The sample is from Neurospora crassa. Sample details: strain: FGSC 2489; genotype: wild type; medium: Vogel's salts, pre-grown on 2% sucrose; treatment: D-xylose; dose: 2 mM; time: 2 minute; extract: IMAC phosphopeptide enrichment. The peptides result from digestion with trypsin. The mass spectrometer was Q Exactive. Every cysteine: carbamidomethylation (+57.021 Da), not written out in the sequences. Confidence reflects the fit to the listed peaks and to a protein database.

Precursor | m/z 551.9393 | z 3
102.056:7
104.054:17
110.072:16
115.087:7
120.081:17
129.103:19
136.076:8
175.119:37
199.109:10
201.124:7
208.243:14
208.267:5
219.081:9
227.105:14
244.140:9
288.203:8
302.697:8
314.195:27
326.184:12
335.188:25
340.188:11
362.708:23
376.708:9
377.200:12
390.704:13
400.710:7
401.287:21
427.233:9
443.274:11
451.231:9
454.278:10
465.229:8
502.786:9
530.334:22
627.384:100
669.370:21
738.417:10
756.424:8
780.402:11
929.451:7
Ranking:
1. SRIS[Phospho]KDMEPELLR (90%)
2. S[Phospho]RISKDMEPELLR (10%)
Positional isomers that this scan does not fully resolve.
Precursor error: +0.2 ppm
Matched intensity: 61%
Bonds covered: 7 of 12
Species: Neurospora crassa
Measured neutral mass: 1652.796 Da
Residues whose order the peaks leave open: S1-R2, I3-M7
Ions assigned for the first candidate:
  175.119 y1
  288.203 y2
  401.287 y3
  530.334 y4
  627.384 y5
  314.195 y5(2+)
  756.424 y6
  244.140 b2
  738.417 y6-H2O
  669.370 b6-H3PO4
  335.188 b6-H3PO4(2+)
  400.710 b7-H3PO4(2+)
  929.451 b8-H3PO4
  465.229 b8-H3PO4(2+)
  199.109 internal EP-CO
  227.105 internal EP
  340.188 internal PEL
  102.056 imm(E)
  104.054 imm(M)